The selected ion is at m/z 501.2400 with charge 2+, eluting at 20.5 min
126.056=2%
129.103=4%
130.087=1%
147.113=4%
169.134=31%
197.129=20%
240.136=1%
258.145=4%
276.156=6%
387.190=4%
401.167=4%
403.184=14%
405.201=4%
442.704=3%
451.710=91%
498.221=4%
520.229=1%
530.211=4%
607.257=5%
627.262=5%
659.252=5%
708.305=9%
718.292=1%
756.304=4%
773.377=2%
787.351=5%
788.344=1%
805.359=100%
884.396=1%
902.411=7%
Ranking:
1) VPPTSDEEK (confidence 90%)
Chemical formula: C42H68N10O18
Calculated monoisotopic mass: 1000.4713 Da
Error: -5.8 ppm
Bonds covered: 8 of 8
Protein: Small muscular protein (SMPX, Q9UHP9)
Species: Homo sapiens
Residues the ladder does not order: none
Ion assignments:
126.056=2% unknown
129.103=4% y_1-H2O
130.087=1% y_1-NH3
147.113=4% y_1
169.134=31% a_2
197.129=20% b_2
240.136=1% unknown
258.145=4% y_2-H2O
276.156=6% y_2
387.190=4% y_3-H2O
401.167=4% int PTSD
403.184=14% y_7(2+)
405.201=4% y_3
442.704=3% y_8-H2O(2+)
451.710=91% y_8(2+)
498.221=4% int PPTSD
520.229=1% y_4
530.211=4% int PTSDE
607.257=5% y_5
627.262=5% int PPTSDE
659.252=5% int PTSDEE
708.305=9% y_6
718.292=1% unknown
756.304=4% unknown
773.377=2% unknown
787.351=5% y_7-H2O
788.344=1% unknown
805.359=100% y_7
884.396=1% y_8-H2O
902.411=7% y_8

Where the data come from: Biological source: Homo sapiens. Fragmentation technique: HCD.